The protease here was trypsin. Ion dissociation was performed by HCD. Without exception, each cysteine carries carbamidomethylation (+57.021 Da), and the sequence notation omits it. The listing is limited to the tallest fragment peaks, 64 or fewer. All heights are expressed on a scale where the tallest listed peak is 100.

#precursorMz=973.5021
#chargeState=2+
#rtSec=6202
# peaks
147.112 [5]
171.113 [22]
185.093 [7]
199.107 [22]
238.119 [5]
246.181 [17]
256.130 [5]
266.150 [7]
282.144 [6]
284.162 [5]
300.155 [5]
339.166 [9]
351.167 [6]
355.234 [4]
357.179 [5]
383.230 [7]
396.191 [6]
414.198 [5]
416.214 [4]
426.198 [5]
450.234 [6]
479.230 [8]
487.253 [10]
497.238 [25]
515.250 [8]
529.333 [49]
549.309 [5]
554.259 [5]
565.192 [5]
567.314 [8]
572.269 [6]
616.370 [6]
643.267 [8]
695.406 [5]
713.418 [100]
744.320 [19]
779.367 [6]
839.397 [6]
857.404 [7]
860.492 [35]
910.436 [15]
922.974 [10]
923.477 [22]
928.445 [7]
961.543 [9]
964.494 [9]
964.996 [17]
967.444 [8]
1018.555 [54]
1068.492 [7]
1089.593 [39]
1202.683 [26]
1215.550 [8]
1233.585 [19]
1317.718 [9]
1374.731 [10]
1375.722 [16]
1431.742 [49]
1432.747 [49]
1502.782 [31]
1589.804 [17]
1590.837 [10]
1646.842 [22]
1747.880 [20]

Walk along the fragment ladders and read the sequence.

For precursor m/z 973.5021 and charge 2+: neutral mass 1944.990 Da.

The y ions, taken from the C-terminus, build up from water plus a proton (19.018):
y1 147.112: +128.094 = K
y2 246.181: +99.069 = V
y 529.333: +283.152 = a gap consistent with P + W
y 616.370: +87.037 = S
y 713.418: +97.048 = P
y 860.492: +147.074 = F
y 961.543: +101.051 = T
y 1018.555: +57.012 = G
y 1089.593: +71.038 = A
y 1202.683: +113.090 = L/I
y 1317.718: +115.035 = D
y 1374.731: +57.013 = G
y 1431.742: +57.011 = G
y 1502.782: +71.040 = A
y 1589.804: +87.022 = S
y 1646.842: +57.038 = G
y 1747.880: +101.038 = T
Subtracting the last y ion from MH+: 198.12 = a gap consistent with P + T, or V + V

From a start of one proton (1.007), the b ions read from the N-terminal end:
b2 199.107: +198.100 = a gap consistent with P + T
b3 300.155: +101.048 = T
b4 357.179: +57.024 = G
b6 515.250: +158.071 = a gap consistent with A + S, or G + T
b7 572.269: +57.019 = G
b9 744.320: +172.051 = a gap consistent with D + G
b10 857.404: +113.084 = L/I
b11 928.445: +71.041 = A
b 1233.585: +305.140 = a gap, left open

Result: (198.100 Da)TGSAGGDLAGTFPS(283.152 Da)VK, incomplete where a mass is shown. Leu and Ile weigh the same, so both are written L.

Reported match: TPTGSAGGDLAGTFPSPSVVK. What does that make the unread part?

The gap of 198.100 is TP, calculated 198.100.
The gap of 283.152 is PSV, calculated 283.153.
The whole peptide comes to 1944.979 Da, against 1944.990 measured.

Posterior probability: 0.99
Peak assignments: y1+ 147.11, y2+ 246.18, y5+ 529.33, y6+ 616.37, y7+ 713.42, y8+ 860.49, y9+ 961.54, y10+ 1018.56, y11+ 1089.59, y12+ 1202.68, y13+ 1317.72, y14+ 1374.73, y15+ 1431.74, y16+ 1502.78, y17+ 1589.80, y18+ 1646.84, y19+ 1747.88, y20++ 922.97, b2+ 199.11, b3+ 300.16, b4+ 357.18, b6+ 515.25, b7+ 572.27, b9+ 744.32, b10+ 857.40, b11+ 928.45, b14+ 1233.59, y7-H2O+ 695.41, b3-H2O+ 282.14, b4-H2O+ 339.17, b5-H2O+ 426.20, b6-H2O+ 497.24, b7-H2O+ 554.26, b10-H2O+ 839.40, b11-H2O+ 910.44, b12-H2O+ 967.44, b13-H2O+ 1068.49, b14-H2O+ 1215.55, a2+ 171.11, a6+ 487.25, precursor-H2O++ 964.49, precursor-NH3++ 965.00, internal-PS 185.09, internal-PTG-H2O 238.12, internal-PTG 256.13, internal-PSV-H2O 266.15, internal-PSV 284.16, internal-PSVV 383.23, internal-PTGSA 414.20, internal-PSPSVV 567.31, y15+ M+1 1432.75